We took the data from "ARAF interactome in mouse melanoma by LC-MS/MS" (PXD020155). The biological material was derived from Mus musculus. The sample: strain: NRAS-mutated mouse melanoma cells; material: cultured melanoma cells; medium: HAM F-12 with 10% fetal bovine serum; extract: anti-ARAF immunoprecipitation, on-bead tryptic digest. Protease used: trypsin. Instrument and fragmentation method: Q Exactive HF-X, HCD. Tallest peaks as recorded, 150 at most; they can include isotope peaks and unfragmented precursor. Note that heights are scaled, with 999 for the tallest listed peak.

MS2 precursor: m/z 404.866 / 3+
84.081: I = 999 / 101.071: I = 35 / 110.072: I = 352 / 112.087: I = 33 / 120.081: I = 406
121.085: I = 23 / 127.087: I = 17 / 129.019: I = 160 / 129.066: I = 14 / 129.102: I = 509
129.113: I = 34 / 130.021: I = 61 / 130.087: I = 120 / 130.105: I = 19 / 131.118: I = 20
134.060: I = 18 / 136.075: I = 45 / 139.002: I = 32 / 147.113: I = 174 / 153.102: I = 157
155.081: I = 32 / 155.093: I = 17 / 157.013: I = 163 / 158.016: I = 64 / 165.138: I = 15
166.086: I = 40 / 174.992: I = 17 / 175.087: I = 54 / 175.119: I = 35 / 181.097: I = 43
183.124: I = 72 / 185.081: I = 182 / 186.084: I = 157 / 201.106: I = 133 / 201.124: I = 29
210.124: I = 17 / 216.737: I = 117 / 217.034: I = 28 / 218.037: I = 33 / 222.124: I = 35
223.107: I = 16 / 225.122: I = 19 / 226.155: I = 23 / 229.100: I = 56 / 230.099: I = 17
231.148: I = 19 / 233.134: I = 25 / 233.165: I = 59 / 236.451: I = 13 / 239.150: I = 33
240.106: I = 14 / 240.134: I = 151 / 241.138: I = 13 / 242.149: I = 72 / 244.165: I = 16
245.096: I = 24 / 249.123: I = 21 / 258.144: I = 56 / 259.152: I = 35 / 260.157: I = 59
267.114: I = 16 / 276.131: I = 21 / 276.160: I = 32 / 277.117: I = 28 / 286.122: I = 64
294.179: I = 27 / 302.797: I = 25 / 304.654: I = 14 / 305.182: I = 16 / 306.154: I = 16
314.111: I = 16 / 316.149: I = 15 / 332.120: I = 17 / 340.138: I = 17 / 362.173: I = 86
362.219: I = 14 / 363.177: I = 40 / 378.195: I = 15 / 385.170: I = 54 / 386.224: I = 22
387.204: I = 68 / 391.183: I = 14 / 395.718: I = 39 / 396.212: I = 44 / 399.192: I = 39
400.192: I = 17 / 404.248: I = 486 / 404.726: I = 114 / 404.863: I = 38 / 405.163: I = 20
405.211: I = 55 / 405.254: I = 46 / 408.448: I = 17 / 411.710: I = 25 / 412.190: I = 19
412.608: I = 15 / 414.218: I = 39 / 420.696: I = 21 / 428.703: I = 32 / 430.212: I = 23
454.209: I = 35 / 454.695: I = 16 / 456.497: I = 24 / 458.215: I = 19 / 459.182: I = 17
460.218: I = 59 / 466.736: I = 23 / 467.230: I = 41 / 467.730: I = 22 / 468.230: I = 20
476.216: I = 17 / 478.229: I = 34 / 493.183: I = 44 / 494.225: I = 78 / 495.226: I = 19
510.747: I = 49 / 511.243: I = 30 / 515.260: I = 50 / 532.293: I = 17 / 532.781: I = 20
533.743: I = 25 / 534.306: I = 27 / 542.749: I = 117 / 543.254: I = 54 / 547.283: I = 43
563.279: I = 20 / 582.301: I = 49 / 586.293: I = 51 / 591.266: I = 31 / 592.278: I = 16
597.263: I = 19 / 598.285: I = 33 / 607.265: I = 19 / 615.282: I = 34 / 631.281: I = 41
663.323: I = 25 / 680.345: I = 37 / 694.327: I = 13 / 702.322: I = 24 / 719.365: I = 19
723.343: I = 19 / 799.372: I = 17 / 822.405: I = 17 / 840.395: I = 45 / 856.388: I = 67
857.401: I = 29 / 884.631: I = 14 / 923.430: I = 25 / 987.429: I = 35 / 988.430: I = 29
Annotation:
| m/z | ion |
|---|---|
| 147.11 | y1 +K |
| 276.16 | y2 +E |
| 494.23 | y3 +W[+31.9898] |
| 631.28 | y4 +H |
| 316.15 | y4^2 |
| 702.32 | y5 +A |
| 799.37 | y6 +P |
| 856.39 | y7 +G |
| 428.70 | y7^2 |
| 987.43 | y8 +M |
| 542.75 | y9^2 +P |
| 226.16 | b2 +KP |
| 414.22 | b4 +MG |
| 582.30 | b6 +PA |
| 719.37 | b7 +H |
| 533.74 | b9^2 +W[+31.9898]E |
| 129.10 | y1-18 |
| 130.09 | y1-17 |
| 258.14 | y2-18 |
| 476.22 | y3-18 |
| 391.18 | y6-18^2 |
| 396.21 | b4-18 |
| 460.22 | b8-18^2 |
| 386.22 | a4 |
| 399.19 | precursor-17^3 |
| 404.86 | precursor^3 |
| 286.12 | internal PMG |
| 306.15 | internal PAH |
| 363.18 | internal GPAH |
| 454.21 | internal PMGPA |
| 84.08 | imm. K-17 |
| 110.07 | imm. H |
| 495.23 | y3 iso1 |
| 543.25 | y9^2 iso1 |
| 988.43 | y8 iso1 |
ID: KPMGPAHW[+31.9898]EK
Confidence in the match: probable
Mods: dioxidation on W8
Monoisotopic mass: 1211.5757 Da
Explained intensity: 38%
Backbone bonds with an ion: 9 of 9
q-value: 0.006
Protein match: Protein FAM98A (Fam98a, Q3TJZ6)
Observed mass: 1211.576 Da
Stretches of unproven order: none